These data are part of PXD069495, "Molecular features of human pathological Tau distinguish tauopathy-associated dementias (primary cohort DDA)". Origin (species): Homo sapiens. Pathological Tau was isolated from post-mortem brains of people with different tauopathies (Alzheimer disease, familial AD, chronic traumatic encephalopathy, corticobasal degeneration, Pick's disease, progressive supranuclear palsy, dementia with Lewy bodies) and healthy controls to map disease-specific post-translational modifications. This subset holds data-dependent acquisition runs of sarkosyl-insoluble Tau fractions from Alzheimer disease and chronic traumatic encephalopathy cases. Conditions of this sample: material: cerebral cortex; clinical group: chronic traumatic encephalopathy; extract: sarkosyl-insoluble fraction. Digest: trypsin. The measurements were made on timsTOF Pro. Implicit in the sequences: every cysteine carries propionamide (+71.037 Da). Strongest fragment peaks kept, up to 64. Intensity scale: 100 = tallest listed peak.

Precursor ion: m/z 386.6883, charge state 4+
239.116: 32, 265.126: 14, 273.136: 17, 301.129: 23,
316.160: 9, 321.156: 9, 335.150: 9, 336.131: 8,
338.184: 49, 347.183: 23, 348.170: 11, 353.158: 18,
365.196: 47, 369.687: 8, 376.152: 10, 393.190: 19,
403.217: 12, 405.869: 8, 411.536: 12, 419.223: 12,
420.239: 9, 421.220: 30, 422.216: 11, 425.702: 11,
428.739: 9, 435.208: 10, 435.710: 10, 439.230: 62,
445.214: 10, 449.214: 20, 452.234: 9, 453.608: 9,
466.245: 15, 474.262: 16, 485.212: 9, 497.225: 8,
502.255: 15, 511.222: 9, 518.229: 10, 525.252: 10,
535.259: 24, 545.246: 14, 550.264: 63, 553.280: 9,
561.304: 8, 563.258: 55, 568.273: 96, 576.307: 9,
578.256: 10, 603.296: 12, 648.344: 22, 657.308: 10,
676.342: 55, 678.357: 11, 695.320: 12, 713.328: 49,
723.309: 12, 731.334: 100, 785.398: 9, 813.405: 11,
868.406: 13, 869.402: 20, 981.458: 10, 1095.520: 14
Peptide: [Glu->pyro-Glu]-EVTHNIHYETYR (75%); else anything else (25%)
Peak labels: 239.116 = internal-TH, 273.136 = internal-HY-CO, 301.129 = internal-HY, 321.156 = y2-NH3, 338.184 = y2, 353.158 = internal-THN, 365.196 = internal-HNI, 411.536 = y9(3+), 421.220 = y3-H2O, 425.702 = y6-H2O(2+), 439.230 = y3, 445.214 = y10(3+), 449.214 = b4, 466.245 = internal-THNI, 502.255 = internal-HNIH, 535.259 = a5, 545.246 = b5-H2O, 550.264 = y4-H2O, 563.258 = b5, 568.273 = y4, 648.344 = a6, 676.342 = b6, 713.328 = y5-H2O, 731.334 = y5, 813.405 = b7, 868.406 = y6, 1095.520 = y8